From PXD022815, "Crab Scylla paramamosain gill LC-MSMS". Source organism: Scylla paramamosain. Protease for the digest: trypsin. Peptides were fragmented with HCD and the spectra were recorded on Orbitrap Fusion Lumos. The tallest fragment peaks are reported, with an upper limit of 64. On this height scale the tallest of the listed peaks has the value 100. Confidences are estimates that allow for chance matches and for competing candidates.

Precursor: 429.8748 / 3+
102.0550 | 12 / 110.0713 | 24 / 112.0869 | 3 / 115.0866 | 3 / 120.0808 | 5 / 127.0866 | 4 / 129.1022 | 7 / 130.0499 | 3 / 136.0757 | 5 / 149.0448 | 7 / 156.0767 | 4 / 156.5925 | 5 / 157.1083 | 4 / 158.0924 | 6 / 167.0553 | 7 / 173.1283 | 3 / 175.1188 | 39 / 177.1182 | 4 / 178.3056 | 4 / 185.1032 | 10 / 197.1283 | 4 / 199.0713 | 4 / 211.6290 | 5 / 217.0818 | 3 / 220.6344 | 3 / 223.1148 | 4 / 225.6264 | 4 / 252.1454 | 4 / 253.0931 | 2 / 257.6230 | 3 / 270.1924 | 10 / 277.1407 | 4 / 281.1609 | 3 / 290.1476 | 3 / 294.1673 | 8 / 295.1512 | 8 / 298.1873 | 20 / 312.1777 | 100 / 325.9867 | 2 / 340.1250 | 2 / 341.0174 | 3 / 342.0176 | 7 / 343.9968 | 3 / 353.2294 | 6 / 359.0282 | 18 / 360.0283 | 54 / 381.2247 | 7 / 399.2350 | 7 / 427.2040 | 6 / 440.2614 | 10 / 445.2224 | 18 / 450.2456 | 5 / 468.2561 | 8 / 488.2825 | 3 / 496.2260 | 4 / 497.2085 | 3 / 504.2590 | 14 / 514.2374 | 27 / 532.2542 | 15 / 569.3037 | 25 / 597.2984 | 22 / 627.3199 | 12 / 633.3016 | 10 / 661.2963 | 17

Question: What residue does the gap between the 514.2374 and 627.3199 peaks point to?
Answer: A residue mass of 113.0841, that of leucine or isoleucine (L/I), matches the observed gap of 113.0825.

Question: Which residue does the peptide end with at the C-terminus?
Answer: It is arginine (R).

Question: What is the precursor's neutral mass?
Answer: Applying (m/z − 1.00728) × 3 yields 1286.603 Da.

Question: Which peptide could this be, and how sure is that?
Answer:
* [+27.9949]-RLM[+15.9949]SELSDHR (confidence 0.85)

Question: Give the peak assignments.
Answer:
* 312.1777 = y2+
* 175.1188 = y1+
* 514.2374 = y4+
* 110.0713 = immonium H
* 597.2984 = b5-CH4SO+
* 298.1873 = b2+
* 445.2224 = b3+
* 661.2963 = b5+
* 532.2542 = b4+
* 504.2590 = a4+
* 627.3199 = y5+
* 102.0550 = immonium E
* 270.1924 = a2+
* 185.1032 = b1+
* 633.3016 = a5+
* 294.1673 = y2-H2O+
* 468.2561 = b4-CH4SO+
* 295.1512 = y2-NH3+
* 381.2247 = b3-CH4SO+
* 158.0924 = y1-NH3+
* 427.2040 = y3+
* 156.5925 = y2++
* 223.1148 = b3++
* 199.0713 = SE-H2O internal
* 157.1083 = a1+
* 496.2260 = y4-H2O+
* 217.0818 = SE internal
* 257.6230 = y4++
* 112.0869 = immonium R-NH3
* 281.1609 = b2-NH3+
* 497.2085 = y4-NH3+
* 253.0931 = DH internal
* 340.1250 = SDH internal

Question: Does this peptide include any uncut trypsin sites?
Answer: 1 missed, following R1.

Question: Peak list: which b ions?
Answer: b1, b2, b3, b4 and b5.